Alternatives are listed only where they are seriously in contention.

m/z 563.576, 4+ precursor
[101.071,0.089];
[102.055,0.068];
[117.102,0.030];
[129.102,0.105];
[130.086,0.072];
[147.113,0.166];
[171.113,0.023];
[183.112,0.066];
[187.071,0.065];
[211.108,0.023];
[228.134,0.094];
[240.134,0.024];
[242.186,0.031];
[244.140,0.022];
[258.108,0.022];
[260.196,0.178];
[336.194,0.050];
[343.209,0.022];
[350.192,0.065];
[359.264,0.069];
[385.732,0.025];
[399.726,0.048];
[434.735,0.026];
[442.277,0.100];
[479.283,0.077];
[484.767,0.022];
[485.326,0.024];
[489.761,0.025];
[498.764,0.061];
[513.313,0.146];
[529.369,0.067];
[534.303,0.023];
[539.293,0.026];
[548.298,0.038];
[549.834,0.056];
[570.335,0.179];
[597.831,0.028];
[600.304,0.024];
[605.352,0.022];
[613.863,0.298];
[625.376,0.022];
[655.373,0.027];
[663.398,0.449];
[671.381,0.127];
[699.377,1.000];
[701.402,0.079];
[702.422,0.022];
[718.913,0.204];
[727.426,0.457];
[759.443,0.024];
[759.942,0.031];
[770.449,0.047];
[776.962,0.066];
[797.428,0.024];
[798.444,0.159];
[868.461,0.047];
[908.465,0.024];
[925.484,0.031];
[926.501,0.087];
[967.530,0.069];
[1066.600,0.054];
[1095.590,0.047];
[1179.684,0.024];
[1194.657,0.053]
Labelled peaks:
147.113	y1 +K
260.196	y2 +L
359.264	y3 +V
529.369	y5 +AV
549.834	y10²⁺
613.863	y11²⁺ +Q
663.398	y12²⁺ +V
727.426	y13²⁺ +Q
776.962	y14²⁺ +V
244.140	b2 +SR
343.209	b3 +V
442.277	b4 +V
513.313	b5 +A
570.335	b6 +G
699.377	b7 +E
350.192	b7²⁺
798.444	b8 +V
399.726	b8²⁺
926.501	b9 +Q
655.373	b12²⁺ +VQR
129.102	y1-H2O
130.086	y1-NH3
242.186	y2-H2O
605.352	y11-NH3²⁺
718.913	y13-NH3²⁺
671.381	a7
770.449	a8
171.113	VA internal
187.071	GE internal
228.134	VQ internal
258.108	AGE internal
101.071	imm. Q
102.055	imm. E
Peptide: SRVVAGEVQVQRLQGDAVVLK, near certain
PTMs: none
Formula: C97H171N31O30
Calculated monoisotopic mass: 2250.2808 Da
Protein's organism: Homo sapiens
Precursor neutral mass: 2250.275 Da
Order not shown by the fragments: S1-R2, L13-D16, A17-V18

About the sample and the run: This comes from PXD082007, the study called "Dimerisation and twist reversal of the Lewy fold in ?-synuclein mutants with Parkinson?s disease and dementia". Sample origin: Homo sapiens. Digestion: trypsin. Fragmented using HCD.